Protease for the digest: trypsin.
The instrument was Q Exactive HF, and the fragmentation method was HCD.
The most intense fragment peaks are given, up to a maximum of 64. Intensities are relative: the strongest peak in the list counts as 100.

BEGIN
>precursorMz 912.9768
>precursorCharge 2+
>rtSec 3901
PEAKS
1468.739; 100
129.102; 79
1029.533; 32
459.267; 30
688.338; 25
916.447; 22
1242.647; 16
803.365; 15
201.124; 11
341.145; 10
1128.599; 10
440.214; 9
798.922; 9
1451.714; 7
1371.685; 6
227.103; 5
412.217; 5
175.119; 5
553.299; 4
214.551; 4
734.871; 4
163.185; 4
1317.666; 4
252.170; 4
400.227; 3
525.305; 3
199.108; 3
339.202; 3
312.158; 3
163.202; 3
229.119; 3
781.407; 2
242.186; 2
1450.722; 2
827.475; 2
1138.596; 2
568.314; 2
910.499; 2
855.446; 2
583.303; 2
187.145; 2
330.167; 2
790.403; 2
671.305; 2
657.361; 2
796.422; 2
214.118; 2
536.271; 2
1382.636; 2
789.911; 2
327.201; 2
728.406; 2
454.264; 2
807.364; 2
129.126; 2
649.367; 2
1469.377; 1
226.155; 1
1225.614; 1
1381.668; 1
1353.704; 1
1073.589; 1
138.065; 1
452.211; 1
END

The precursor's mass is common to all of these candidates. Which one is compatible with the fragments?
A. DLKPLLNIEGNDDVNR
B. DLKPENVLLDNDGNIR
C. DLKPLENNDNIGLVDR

Pick B, DLKPENVLLDNDGNIR.

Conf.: firm
Fragment annotation:
* 175.119 = y_1
* 199.108 = internal-PE-CO
* 201.124 = a_2
* 214.118 = internal-NV
* 226.155 = internal-KP
* 227.103 = internal-PE
* 229.119 = b_2
* 242.186 = internal-LK
* 327.201 = internal-NVL
* 339.202 = b_3-H2O
* 341.145 = internal-PEN
* 440.214 = internal-PENV
* 454.264 = b_4
* 459.267 = y_4
* 553.299 = internal-PENVL
* 583.303 = b_5
* 671.305 = y_6-NH3
* 688.338 = y_6
* 734.871 = y_13^2
* 789.911 = y_14-H2O^2
* 790.403 = y_14-NH3^2
* 796.422 = b_7
* 798.922 = y_14^2
* 803.365 = y_7
* 916.447 = y_8
* 1029.533 = y_9
* 1128.599 = y_10
* 1225.614 = y_11-NH3
* 1242.647 = y_11
* 1371.685 = y_12
* 1450.722 = y_13-H2O
* 1451.714 = y_13-NH3
* 1468.739 = y_13